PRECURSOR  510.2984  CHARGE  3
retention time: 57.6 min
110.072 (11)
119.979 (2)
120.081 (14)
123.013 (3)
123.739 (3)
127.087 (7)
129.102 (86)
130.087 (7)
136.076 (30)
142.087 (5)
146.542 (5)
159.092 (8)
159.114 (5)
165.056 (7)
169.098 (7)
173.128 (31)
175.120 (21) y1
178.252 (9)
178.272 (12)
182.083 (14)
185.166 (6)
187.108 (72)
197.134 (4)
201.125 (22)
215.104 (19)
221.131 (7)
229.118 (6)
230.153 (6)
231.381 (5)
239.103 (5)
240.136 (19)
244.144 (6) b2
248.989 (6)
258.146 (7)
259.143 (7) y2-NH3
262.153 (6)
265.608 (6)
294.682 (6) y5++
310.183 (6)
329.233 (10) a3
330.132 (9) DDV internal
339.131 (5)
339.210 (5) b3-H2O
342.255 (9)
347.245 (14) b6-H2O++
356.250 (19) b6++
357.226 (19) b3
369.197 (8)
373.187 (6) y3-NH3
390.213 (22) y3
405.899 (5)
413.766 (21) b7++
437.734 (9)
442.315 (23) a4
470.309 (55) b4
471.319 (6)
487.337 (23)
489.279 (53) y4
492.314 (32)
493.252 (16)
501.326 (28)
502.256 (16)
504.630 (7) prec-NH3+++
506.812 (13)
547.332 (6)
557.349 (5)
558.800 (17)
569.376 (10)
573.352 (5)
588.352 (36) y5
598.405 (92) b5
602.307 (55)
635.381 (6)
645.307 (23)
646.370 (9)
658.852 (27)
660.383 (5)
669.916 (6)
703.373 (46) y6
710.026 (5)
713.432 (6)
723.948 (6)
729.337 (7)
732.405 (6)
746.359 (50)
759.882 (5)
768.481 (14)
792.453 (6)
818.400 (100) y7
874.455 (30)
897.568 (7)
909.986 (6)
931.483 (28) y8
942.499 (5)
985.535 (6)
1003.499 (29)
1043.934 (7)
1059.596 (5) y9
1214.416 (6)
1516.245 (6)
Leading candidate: RSILKIDDVVNTR
Conf.: very high
Error: +0.1 ppm; Matched intensity: 37%; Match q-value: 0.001; Protein match: T-complex protein 1 subunit delta (CCT4, P50991); Location: 527-539; Taxon: Homo sapiens

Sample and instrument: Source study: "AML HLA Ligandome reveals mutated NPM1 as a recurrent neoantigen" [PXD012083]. The sample was prepared from Homo sapiens. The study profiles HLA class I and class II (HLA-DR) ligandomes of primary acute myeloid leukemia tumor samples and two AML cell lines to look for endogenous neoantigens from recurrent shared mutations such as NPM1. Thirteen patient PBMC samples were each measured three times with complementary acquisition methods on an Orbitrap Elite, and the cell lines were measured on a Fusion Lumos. Experimental condition: clinical group: acute myeloid leukemia; extract: HLA-bound peptides (immunoprecipitation). Digestion enzyme: none used. Fragmented by HCD.